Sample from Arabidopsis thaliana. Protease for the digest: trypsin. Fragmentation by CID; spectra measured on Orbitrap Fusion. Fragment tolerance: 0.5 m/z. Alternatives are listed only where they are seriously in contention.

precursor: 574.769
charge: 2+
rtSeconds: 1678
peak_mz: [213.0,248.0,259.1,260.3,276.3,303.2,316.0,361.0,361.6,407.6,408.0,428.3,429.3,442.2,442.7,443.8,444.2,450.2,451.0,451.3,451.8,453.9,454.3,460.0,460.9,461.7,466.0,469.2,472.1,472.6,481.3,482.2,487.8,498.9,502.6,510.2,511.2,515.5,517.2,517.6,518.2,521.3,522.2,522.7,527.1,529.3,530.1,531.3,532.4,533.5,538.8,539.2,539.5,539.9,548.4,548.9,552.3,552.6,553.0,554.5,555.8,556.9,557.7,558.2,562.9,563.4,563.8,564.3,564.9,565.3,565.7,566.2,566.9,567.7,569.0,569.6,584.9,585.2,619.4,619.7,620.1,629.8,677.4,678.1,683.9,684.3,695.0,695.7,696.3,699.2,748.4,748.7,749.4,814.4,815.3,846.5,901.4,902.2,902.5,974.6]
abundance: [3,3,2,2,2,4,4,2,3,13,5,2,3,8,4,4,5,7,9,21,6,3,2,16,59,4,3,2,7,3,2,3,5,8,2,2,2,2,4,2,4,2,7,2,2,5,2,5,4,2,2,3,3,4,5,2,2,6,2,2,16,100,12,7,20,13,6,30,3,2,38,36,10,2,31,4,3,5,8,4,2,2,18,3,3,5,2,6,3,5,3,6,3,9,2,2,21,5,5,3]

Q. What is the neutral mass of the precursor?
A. 1147.523 Da, i.e. (m/z − 1.00728) × 2.

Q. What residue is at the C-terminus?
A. Arginine (R).

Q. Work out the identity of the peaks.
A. y2+ 303.2; y3+ 450.2; y4+ 564.3; y5+ 677.4; y6+ 814.4; y6++ 407.6; y7+ 901.4; y7++ 451.3; b2+ 248.0; b4+ 472.1; b5+ 585.2; b6+ 699.2; parent-H2O++ 565.7; y6+ isotope 815.3

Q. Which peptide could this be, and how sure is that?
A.
1) SC[Carbamidomethyl]SHLNFQR 0.99

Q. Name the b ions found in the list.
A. b2, b4, b5 and b6.

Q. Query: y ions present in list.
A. y2, y3, y4, y5, y6 and y7.

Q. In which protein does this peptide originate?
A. At3g15680 (At3g15680, Q9LW11), residues 11 to 19 (not unique: other genes encoding it, 1).